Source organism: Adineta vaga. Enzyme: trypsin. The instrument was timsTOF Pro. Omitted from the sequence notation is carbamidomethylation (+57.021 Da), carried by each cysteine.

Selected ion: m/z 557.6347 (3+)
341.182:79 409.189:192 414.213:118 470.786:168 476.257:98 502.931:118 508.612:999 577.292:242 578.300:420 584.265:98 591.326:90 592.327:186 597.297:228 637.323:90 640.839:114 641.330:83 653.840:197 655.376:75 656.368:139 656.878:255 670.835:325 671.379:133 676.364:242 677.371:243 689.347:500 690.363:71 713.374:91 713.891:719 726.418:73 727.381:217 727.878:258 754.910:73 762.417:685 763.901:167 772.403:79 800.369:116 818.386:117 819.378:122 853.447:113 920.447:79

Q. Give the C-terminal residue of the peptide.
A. Lysine, symbol K.

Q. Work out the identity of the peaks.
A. {"y6": 671.379, "y8^2": 470.786, "y10^2": 592.327, "y11^2": 656.368, "y12^2": 713.891, "y13^2": 762.417, "y13^3": 508.612, "b11^2": 670.835, "b12^2": 727.381, "int. PDK": 341.182, "b12^2 iso1": 727.878}

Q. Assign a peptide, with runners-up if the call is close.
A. FPDKNELRPENLAK
Conf.: confident